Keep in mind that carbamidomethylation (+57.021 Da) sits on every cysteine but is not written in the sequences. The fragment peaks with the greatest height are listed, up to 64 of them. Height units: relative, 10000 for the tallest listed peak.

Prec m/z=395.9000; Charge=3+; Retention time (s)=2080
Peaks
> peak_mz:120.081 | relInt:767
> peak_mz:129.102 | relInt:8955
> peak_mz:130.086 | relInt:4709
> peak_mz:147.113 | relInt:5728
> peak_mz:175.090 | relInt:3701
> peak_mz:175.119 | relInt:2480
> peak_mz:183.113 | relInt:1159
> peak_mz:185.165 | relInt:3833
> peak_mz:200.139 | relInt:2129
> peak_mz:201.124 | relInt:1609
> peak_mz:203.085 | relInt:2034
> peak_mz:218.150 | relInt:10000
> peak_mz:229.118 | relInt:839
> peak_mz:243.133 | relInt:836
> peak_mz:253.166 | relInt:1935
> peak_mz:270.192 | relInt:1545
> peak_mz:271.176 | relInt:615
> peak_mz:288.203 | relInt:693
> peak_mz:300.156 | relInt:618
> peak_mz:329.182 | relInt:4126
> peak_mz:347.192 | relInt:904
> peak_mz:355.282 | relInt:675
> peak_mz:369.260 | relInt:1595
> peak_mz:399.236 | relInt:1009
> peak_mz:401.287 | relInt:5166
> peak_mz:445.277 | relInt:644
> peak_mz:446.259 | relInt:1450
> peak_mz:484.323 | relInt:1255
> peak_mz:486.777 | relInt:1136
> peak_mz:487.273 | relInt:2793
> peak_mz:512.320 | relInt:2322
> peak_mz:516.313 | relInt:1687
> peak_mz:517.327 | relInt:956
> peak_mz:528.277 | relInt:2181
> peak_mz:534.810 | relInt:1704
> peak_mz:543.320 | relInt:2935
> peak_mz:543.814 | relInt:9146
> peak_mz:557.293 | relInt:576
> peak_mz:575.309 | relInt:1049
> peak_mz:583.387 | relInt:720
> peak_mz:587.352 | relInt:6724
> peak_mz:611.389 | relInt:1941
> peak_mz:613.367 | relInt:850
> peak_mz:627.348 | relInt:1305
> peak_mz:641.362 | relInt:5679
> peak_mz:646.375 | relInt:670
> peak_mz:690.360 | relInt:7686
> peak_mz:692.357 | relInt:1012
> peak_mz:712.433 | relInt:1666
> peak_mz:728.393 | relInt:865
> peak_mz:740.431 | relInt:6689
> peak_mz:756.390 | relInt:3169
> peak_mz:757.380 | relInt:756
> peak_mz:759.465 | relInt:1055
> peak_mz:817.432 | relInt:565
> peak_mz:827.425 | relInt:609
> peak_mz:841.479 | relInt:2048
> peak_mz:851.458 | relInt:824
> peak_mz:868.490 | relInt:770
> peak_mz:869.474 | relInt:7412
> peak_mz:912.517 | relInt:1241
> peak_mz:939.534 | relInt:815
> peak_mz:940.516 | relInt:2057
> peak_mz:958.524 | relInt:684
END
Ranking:
1. VLRLEEVQ[+0.9840]AK - almost certain
Modifications: deamidation on Q8; Theoretical neutral mass: 1184.6765 Da; Matched intensity: 50%; Bonds covered: 8 of 9; Protein match: N-acetylgalactosamine kinase (GALK2, Q01415); Location: 265-274; Taxon: Homo sapiens; Measured neutral mass: 1184.678 Da; Residues the ladder does not order: L4-E5
Fragment matches:
147.113  y1
218.150  y2
347.192  y3
446.259  y4
575.309  y5
817.432  y7
487.273  y8²⁺
543.814  y9²⁺
369.260  b3
611.389  b5
740.431  b6
129.102  y1-H2O
130.086  y1-NH3
200.139  y2-H2O
201.124  y2-NH3
329.182  y3-H2O
557.293  y5-H2O
534.810  y9-H2O²⁺
185.165  a2
712.433  a6
300.156  internal VQ[+0.9840]A
399.236  internal RLE
512.320  internal LRLE
528.277  internal RLEE

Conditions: The sample analysed here came from Homo sapiens. Proteins were cut into peptides with trypsin. Ion dissociation was performed by HCD.